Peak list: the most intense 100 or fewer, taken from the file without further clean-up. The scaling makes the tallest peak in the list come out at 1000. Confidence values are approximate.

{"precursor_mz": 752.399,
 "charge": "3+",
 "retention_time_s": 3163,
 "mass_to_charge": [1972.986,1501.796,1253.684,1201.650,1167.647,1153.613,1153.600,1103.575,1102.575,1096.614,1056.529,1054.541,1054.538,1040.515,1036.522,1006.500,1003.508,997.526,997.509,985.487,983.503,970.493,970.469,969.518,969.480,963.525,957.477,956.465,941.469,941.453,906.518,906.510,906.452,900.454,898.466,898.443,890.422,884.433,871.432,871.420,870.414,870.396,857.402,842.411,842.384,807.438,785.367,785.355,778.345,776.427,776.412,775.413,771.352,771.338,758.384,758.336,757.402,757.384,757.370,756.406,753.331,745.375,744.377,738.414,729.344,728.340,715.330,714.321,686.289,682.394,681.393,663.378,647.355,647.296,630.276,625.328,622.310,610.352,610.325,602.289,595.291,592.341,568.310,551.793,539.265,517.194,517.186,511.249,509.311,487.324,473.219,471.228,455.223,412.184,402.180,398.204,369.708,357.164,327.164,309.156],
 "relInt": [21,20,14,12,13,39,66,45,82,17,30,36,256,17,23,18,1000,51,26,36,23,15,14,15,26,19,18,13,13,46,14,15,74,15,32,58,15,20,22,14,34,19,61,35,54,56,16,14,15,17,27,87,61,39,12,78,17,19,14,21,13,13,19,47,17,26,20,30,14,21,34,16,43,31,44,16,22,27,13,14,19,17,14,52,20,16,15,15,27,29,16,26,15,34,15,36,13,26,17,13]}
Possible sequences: {"IVAPQTAGC[Carbamidomethyl]VGVVPMQC[Carbamidomethyl]LQVK": "99%"}
Modifications: carbamidomethylation on C9 and carbamidomethylation on C17
Formula: C97H167N27O28S3
Calculated mass: 2254.1636 Da
Bonds covered: 13 of 20
Observed mass: 2254.175 Da
Ion assignments:
487.32: y4
647.36: y5
775.41: y6
906.45: y7
1003.51: y8
1102.58: y9
551.79: y9 2+
1201.65: y10
509.31: b5
610.35: b6
681.39: b7
738.41: b8
898.44: b9
997.51: b10
1054.54: b11
1153.60: b12
592.34: b6-H2O
663.38: b7-H2O
1036.52: b11-H2O
969.52: a10
309.16: PQT-H2O internal
327.16: PQT internal
398.20: APQT internal
402.18: QC[Carbamidomethyl]L internal
455.22: PQTAG internal
517.19: PMQC[Carbamidomethyl] internal
630.28: PMQC[Carbamidomethyl]L internal
758.34: PMQC[Carbamidomethyl]LQ internal
682.39: b7 M+1
776.41: y6 M+1
1103.58: y9 M+1

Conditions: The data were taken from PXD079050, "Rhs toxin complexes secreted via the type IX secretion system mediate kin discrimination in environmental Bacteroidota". The sample was sourced from Chryseobacterium nematophagum. Experimental condition: material: culture supernatant (secreted proteins); time: overnight culture; extract: TCA precipitation. Proteins were digested with trypsin. Recorded on timsTOF HT.